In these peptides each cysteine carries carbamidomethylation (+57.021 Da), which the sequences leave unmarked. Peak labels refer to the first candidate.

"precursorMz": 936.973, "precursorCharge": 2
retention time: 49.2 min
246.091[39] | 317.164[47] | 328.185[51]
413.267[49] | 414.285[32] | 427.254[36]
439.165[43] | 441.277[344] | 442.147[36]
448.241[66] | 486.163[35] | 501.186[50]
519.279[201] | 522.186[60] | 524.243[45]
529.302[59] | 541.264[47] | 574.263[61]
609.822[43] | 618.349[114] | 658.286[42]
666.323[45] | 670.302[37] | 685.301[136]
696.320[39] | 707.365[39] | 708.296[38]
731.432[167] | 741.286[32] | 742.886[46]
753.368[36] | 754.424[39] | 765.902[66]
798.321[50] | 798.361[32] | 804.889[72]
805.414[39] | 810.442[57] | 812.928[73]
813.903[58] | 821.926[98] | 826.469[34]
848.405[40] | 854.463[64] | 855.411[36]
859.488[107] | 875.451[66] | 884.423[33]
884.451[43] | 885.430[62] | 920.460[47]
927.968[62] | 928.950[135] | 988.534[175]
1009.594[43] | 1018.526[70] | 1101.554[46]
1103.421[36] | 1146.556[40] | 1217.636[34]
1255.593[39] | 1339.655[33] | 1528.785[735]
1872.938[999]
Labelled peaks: {"448.241": "y4", "519.279": "y5", "618.349": "y6", "731.432": "y7", "859.488": "y8", "988.534": "y9", "1528.785": "y14", "821.926": "y15++", "685.301": "b6", "1255.593": "b11", "707.365": "y13-H2O++", "317.164": "a3", "927.968": "precursor-H2O++", "1872.938": "precursor", "541.264": "int(PDQTV)", "670.302": "int(PDQTVE)"}
Candidate: VMNPDQTVEQLVAETAK (confidence 99%)
Modifications: none; Theoretical neutral mass: 1871.9299 Da; Share of listed intensity explained: 54%; Backbone bonds with an ion: 9 of 16; From protein: Elongation factor Ts (tsf, B8GWS2); Protein positions: 258-274; Neutral mass: 1871.931 Da; Residues whose order the peaks leave open: V1-M2, P4-Q6, T7-V8, E14-K17

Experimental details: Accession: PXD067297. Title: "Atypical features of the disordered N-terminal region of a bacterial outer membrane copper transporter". The material is from Caulobacter vibrioides NA1000. Recorded for this sample: strain: NA1000; medium: PYE. For digestion, trypsin was used. Instrument used: timsTOF Pro.